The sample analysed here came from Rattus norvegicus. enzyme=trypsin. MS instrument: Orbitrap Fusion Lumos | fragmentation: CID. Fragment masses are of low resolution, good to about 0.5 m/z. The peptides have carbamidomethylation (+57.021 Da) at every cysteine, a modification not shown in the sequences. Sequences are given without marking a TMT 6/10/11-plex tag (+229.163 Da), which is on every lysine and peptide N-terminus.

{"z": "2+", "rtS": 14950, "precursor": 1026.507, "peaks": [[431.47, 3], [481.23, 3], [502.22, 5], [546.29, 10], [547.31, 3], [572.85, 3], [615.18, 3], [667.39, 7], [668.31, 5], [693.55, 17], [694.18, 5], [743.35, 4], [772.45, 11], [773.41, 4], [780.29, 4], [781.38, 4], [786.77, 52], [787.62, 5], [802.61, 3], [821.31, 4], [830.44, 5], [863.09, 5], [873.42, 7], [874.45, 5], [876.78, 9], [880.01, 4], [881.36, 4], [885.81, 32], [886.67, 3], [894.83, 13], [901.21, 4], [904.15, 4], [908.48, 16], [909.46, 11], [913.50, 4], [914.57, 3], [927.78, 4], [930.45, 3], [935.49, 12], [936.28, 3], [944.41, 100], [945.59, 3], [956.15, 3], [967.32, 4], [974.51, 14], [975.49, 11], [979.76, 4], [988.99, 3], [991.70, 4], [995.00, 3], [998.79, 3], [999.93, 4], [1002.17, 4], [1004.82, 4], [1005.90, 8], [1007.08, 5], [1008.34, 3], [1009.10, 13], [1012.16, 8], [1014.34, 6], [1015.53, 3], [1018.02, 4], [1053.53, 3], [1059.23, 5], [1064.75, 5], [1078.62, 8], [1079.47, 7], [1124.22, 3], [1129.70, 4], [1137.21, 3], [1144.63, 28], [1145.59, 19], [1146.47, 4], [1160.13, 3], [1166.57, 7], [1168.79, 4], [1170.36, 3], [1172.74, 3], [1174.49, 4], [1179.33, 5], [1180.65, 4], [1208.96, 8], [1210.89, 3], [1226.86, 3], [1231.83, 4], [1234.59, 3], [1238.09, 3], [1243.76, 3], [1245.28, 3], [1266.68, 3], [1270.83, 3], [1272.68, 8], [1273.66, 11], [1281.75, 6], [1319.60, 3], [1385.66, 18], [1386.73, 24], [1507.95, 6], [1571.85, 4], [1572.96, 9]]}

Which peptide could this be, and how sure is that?
1. GGSDPETTGIQIWSEVF (0.99)

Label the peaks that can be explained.
481.23	y4
667.39	y5
908.48	y7
1078.62	y9
546.29	b4
772.45	b6
873.42	b7
974.51	b8
1144.63	b10
1272.68	b11
1385.66	b12
1571.85	b13
547.31	b4 isotope
773.41	b6 isotope
874.45	b7 isotope
909.46	y7 isotope
975.49	b8 isotope
1145.59	b10 isotope